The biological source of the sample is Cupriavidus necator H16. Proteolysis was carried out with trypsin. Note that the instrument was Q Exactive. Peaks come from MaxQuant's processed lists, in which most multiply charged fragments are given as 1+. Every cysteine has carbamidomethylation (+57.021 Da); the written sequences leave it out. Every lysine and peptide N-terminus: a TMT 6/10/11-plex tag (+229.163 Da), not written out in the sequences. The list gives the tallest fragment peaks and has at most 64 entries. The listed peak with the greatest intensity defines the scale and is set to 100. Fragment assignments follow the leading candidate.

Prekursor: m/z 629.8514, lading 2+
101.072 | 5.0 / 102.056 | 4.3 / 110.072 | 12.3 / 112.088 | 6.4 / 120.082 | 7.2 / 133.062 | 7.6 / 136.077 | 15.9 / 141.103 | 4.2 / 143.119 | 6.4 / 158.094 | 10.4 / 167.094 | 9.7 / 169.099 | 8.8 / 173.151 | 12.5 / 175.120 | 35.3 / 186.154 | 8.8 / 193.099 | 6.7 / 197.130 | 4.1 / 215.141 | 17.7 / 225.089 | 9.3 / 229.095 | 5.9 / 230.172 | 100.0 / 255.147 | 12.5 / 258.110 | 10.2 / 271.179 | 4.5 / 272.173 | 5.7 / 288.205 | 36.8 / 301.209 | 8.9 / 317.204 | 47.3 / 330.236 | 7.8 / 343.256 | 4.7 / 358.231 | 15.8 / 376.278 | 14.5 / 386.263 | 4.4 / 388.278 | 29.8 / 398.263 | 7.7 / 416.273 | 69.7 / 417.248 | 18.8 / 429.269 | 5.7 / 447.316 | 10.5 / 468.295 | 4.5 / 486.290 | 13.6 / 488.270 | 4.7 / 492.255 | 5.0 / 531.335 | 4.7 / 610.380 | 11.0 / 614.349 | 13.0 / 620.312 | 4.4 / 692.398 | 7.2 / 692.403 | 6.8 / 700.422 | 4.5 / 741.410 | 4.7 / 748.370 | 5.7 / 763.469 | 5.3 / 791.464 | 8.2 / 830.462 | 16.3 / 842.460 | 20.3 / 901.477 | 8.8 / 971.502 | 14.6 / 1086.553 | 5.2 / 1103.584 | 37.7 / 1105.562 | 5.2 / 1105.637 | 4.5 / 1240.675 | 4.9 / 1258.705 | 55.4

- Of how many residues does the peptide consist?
  It has 9 residues.

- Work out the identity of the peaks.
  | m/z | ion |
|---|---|
| 175.120 | y1 +R |
| 288.205 | y2 +I |
| 417.248 | y3 +E |
| 901.477 | y8 |
| 358.231 | b1 +Q |
| 429.269 | b2 +A |
| 486.290 | b3 +G |
| 614.349 | b4 +Q |
| 842.460 | b6 +LD |
| 971.502 | b7 +E |
| 158.094 | y1-NH3 |
| 271.179 | y2-NH3 |
| 330.236 | a1 |
| 1258.705 | prec |
| 101.072 | imm(Q) |
| 102.056 | imm(E) |
| 112.088 | imm(R-NH3) |
| 230.172 | tag ion |

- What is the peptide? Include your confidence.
  QAGQLDEIR
Estimated probability: 99%

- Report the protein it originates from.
  3'-5' exonuclease (H16_A2372, Q0K954), residues 202 to 210.

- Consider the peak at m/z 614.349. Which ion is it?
  At m/z 614.349: b4, corresponding to the first 4 residues (QAGQ), charge 1+.